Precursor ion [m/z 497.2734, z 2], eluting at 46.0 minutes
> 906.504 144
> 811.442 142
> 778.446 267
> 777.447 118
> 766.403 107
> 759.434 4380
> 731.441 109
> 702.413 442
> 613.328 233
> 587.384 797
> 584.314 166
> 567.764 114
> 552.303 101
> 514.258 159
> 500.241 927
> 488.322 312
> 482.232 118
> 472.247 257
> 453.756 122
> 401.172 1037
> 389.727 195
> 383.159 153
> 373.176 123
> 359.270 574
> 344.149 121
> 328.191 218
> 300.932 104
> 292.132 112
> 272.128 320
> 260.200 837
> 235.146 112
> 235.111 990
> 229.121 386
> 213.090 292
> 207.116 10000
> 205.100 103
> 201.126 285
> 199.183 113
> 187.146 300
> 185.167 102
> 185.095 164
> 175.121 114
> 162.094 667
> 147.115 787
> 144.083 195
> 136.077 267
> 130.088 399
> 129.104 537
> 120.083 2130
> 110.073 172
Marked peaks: 147.115 [y1]; 260.200 [y2]; 359.270 [y3]; 587.384 [y5]; 702.413 [y6]; 759.434 [y7]; 906.504 [y8]; 453.756 [y8 2+]; 235.111 [b2]; 292.132 [b3]; 129.104 [y1-H2O]; 130.088 [y1-NH3]; 207.116 [a2]; 201.126 [int. VE-CO]; 205.100 [int. FG]; 229.121 [int. VE]; 272.128 [int. GDV]; 328.191 [int. VEV]; 344.149 [int. DVE]; 401.172 [int. GDVE]; 120.083 [Imm-F]
Rank 1: SFGDVEVLK - 99%
Mods: none
Molecular formula: C45H72N10O15
Monoisotopic mass: 992.5179 Da
Mass error: +14.5 ppm
Bonds covered: 7 of 8
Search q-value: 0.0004
Neutral mass: 992.532 Da
Stretches of unproven order: V5-E6

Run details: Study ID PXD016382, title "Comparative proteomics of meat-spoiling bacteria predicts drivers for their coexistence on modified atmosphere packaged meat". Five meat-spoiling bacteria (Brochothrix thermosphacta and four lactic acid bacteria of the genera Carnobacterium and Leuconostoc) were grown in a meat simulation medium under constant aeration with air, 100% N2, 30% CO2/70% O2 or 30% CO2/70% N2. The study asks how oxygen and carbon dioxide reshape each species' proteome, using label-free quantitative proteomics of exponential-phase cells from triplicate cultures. The sample: material: bacterial cells; medium: meat simulation medium; time: exponential growth phase. Proteins were cut into peptides with trypsin. Run on Q Exactive HF-X, fragmented with HCD.